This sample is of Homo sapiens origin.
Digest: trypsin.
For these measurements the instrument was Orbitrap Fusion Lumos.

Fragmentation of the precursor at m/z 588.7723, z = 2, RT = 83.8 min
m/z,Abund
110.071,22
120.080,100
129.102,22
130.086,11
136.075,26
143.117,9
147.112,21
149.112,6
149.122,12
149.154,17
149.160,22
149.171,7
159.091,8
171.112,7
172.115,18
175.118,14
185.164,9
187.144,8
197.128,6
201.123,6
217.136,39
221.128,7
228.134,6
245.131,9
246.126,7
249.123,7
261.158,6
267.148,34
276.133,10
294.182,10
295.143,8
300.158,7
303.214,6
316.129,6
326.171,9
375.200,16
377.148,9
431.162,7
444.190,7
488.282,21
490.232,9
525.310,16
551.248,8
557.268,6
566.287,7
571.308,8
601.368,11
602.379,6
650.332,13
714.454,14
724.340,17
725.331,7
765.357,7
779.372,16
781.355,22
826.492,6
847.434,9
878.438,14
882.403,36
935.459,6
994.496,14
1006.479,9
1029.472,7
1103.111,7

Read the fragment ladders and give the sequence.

The precursor ion at m/z 588.7723 carries charge 2+, so its neutral mass is 1175.530 Da.

Beginning at water plus a proton (19.018), read the y ions from the C-terminus:
y1 147.112: +128.094 = K
y2 294.182: +147.070 = F
y? 724.340: +430.158 = a gap that this step does not resolve
y? 781.355: +57.015 = G
y? 882.403: +101.048 = T
y? 1029.472: +147.069 = F
Step from the final y ion to the whole peptide (MH+): 147.07 = F

These steps get as far as FFTG[430.158]FK, leaving the gaps open.

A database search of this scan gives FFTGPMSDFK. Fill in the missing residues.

430.158 Da is PMSD, whose residues add up to 430.152.
Its calculated mass is 1175.532 Da, and the precursor gives 1175.530.

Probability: 99%
Fragment annotation: 147.11 y1 +K, 294.18 y2 +F, 724.34 y6, 781.36 y7 +G, 882.40 y8 +T, 1029.47 y9 +F, 295.14 b2 +FF, 129.10 y1-H2O, 130.09 y1-NH3, 267.15 a2, 431.16 int(PMSD), 120.08 immonium F
Probably mixed in: EGFQLLLNNK/2 at m/z 588.32, with 261.16 y2, 375.20 y3, 488.28 y4, 601.37 y5, 714.45 y6